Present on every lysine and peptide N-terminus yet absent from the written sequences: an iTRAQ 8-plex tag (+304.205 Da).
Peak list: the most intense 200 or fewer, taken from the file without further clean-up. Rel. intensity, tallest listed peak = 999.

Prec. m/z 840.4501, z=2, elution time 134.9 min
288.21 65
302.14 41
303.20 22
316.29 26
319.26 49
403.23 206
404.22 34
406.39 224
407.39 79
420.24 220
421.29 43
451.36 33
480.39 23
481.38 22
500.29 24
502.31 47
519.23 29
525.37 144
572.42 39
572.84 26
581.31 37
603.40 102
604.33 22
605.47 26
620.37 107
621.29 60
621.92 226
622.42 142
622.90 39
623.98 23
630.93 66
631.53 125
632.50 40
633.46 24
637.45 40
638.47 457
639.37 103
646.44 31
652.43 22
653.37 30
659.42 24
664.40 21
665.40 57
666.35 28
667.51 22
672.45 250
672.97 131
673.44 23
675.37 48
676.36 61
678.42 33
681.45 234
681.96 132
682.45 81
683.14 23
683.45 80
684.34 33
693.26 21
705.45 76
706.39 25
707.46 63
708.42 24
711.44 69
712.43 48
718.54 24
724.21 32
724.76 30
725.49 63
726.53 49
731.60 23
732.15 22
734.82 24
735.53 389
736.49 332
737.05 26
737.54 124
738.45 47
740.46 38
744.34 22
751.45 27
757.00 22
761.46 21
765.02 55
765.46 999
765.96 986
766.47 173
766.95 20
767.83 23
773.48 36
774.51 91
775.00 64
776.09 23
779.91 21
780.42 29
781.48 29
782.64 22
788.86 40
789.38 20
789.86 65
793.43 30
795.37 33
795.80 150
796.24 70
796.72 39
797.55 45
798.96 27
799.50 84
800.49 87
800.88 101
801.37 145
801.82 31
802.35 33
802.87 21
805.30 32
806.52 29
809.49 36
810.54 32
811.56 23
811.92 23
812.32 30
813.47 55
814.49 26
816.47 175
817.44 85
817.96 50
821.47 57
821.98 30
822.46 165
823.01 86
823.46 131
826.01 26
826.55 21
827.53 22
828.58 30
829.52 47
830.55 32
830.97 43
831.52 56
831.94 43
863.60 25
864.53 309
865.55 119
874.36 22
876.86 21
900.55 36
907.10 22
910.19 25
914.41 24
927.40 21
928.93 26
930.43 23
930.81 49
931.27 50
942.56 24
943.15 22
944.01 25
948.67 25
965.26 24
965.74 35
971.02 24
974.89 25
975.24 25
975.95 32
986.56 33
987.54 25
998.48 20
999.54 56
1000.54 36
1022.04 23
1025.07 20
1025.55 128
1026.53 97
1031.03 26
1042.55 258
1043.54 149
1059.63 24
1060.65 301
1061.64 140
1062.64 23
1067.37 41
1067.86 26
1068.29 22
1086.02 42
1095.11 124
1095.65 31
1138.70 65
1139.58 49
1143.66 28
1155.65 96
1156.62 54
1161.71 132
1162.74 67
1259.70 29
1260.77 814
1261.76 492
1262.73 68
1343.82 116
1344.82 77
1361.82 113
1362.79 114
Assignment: GYLPEPVTVTWN
Match confidence: very strong
Mods: only the fixed ones
Molecular formula: C72[13C]7H118N17[15N]O22
Monoisotopic mass: 1678.8873 Da
Precursor error: -1.0 ppm
Cleavages seen: 8 of 11
Observed mass: 1678.886 Da
Termini: one end was not made by the enzyme
Peak labels:
1260.77,b9
1261.76,b9 13C
638.47,b3
735.53,b4
864.53,b5
1060.65,b7
1042.55,y9
420.24,y3
403.23,y3-NH3
816.47,y7
1043.54,y9 13C
525.37,b2
1061.64,b7 13C
1161.71,b8
1025.55,y9-NH3
865.55,b5 13C
1343.82,b10-H2O
1362.79,b10 13C
1361.82,b10
620.37,y5
639.37,b3 13C
603.40,y5-NH3
1026.53,y9-NH3 13C
1155.65,y10
817.44,y7 13C
1344.82,b10-H2O 13C
1162.74,b8 13C
707.46,a4
1156.62,y10 13C
319.26,y2
421.29,y3 13C
404.22,y3-NH3 13C
519.23,y4
1143.66,b8-H2O
604.33,y5-NH3 13C

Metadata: The origin of the sample is Mus musculus. The study asks which proteins bind neuronal PI3K in response to astrocyte-secreted signals. Sample conditions: strain: Ht22; material: cells; extract: PI3K p85 immunoprecipitate; mixed channels: astrocyte conditioned media x3, cell-free media x3, blocking-peptide negative control. The peptides come from proteins digested with trypsin. Spectra were acquired by CID fragmentation; the instrument was Orbitrap Fusion. Fragments were measured at unit resolution, so match them within 0.5 m/z.